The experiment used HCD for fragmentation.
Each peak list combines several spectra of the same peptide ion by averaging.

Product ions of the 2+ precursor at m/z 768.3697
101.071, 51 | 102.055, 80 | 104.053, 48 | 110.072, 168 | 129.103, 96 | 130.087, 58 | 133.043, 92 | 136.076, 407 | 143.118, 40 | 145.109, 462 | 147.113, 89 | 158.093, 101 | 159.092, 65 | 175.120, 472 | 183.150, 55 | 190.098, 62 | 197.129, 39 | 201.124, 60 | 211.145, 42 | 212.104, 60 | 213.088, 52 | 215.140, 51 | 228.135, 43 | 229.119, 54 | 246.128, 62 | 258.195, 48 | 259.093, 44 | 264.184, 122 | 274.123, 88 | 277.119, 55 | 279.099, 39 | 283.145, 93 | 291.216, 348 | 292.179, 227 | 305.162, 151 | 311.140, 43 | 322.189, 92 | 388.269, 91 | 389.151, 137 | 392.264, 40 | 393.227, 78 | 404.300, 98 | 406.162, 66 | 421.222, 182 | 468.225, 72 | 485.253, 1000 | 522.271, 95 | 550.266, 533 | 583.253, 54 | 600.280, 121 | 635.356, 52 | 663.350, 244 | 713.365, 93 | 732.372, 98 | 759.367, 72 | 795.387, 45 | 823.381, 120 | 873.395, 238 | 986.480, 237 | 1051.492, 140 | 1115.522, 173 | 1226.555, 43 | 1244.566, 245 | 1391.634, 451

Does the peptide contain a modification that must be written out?
Yes, the peptide carries an iTRAQ 4-plex tag on the N-terminus and carbamidomethylation on C5.

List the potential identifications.
(+144.10)-FEELC(+57.02)IDYFR
Confidence in the match: high

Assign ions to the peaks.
{"102.055": "Imm-E", "133.043": "Imm-C(cam)", "136.076": "Imm-Y", "145.109": "intact tag", "158.093": "y1-NH3", "175.120": "y1", "201.124": "ID-CO internal", "229.119": "ID internal", "246.128": "LC(+57.02)-CO internal", "259.093": "EE internal", "264.184": "a1", "274.123": "LC(+57.02) internal", "279.099": "DY internal", "283.145": "YF-CO internal", "292.179": "b1", "305.162": "y2-NH3", "311.140": "YF internal", "322.189": "y2", "389.151": "C(+57.02)ID internal", "393.227": "a2", "421.222": "b2", "468.225": "y3-NH3", "485.253": "y3", "522.271": "a3", "550.266": "b3", "583.253": "y4-NH3", "600.280": "y4", "635.356": "a4", "663.350": "b4", "713.365": "y5", "759.367": "precursor-H2O++", "795.387": "a5", "823.381": "b5", "873.395": "y6", "986.480": "y7", "1051.492": "b7", "1115.522": "y8", "1226.555": "y9-H2O", "1244.566": "y9"}

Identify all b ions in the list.
b1, b2, b3, b4, b5 and b7.

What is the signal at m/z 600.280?
You are looking at y4 at m/z 600.280, which corresponds to the last 4 residues (DYFR), charge 1+.

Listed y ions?
y1, y2, y3, y4, y5, y6, y7, y8 and y9.